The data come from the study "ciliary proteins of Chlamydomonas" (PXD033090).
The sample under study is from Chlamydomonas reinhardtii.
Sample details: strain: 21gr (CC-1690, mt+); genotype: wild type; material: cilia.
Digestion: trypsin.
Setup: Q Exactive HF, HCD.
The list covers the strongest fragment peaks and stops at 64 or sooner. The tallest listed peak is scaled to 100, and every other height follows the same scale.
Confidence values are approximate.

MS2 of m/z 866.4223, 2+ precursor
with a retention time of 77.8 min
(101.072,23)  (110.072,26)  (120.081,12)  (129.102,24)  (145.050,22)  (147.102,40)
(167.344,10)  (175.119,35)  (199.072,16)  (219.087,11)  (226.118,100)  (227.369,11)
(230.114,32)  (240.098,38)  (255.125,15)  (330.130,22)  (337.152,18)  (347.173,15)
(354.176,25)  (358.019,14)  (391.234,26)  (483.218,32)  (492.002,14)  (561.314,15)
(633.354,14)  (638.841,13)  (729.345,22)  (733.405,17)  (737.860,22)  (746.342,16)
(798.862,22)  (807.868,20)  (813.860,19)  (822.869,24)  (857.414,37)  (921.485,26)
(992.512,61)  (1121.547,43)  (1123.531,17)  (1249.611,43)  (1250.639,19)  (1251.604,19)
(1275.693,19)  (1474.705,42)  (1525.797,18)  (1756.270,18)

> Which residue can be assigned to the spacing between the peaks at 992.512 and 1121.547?
They sit 129.035 apart, and that matches glutamate (E) (residue mass 129.043).

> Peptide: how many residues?
Residues: 16.

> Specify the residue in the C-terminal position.
R, that is, arginine.

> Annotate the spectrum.
175.119: y_1+ | 561.314: y_5+ | 733.405: y_7+ | 921.485: y_9+ | 992.512: y_10+ | 1121.547: y_11+ | 1249.611: y_12+ | 1474.705: y_14+ | 737.860: y_14++ | 483.218: b_4+ | 729.345: y_14-NH3++ | 240.098: b_2-H2O+ | 337.152: b_3-H2O+ | 101.072: a_1+ | 230.114: a_2+ | 857.414: prec-H2O++ | 226.118: internal PQ | 354.176: internal PQQ

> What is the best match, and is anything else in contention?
{"QEPQQEASTTAAAMLR": "99%"}

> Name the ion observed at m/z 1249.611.
Peak at m/z 1249.611, assigned y_12+: the last 12 residues (QEASTTAAAMLR), charge 1+.

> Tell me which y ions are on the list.
y1, y5, y7, y9, y10, y11, y12 and y14.

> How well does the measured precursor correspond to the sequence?
The theoretical value, m/z 866.4202, yields a relative error of +2.5 ppm.

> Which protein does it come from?
Uncharacterized protein (CHLRE_17g727550v5, A0A2K3CQR7), residues 715 to 730.